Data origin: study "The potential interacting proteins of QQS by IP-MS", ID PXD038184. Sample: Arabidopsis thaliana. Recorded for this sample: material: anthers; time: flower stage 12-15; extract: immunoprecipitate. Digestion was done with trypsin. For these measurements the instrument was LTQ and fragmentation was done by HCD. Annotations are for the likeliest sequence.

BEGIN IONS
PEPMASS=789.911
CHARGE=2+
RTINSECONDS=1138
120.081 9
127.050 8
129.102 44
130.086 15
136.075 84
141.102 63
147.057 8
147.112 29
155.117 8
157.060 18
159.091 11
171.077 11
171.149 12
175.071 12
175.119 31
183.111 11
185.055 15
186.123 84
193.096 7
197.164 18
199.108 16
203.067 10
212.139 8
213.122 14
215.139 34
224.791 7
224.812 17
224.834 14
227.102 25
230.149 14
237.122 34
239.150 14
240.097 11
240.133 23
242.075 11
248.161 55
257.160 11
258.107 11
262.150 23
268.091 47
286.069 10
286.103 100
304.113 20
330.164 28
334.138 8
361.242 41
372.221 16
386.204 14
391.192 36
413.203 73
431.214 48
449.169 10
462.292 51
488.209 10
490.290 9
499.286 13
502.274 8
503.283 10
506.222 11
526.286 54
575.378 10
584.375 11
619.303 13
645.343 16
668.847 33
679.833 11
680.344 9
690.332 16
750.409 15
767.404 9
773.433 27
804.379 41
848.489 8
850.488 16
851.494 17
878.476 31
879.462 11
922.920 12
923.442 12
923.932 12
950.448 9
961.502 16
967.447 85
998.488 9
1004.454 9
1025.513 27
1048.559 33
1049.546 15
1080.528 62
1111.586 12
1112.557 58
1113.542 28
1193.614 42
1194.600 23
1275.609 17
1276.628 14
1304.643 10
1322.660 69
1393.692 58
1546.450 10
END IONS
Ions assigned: {"y1 +R": 175.119, "y2 +S": 262.150, "y3 +E": 391.192, "y4 +D": 506.222, "y5 +I": 619.303, "y7 +NA": 804.379, "y8 +Y": 967.447, "y9 +L": 1080.528, "y10 +L": 1193.614, "y11 +E": 1322.660, "y12 +A": 1393.692, "b1 +(+57.02)-K": 186.123, "b2 +A": 257.160, "b3 +E": 386.204, "b4 +L": 499.286, "y4-18": 488.209, "y11-18": 1304.643, "b2-18": 239.150, "b2-17": 240.133, "Imm-Y": 136.075}
Leading candidate: (+57.02)-KAELLYNAIDESR, probability 85%
PTMs: carbamidomethylation on the N-terminus
Chemical formula: C68H111N19O24
Matched intensity: 31%
Cleavages seen: 11 of 12
Observed mass: 1577.807 Da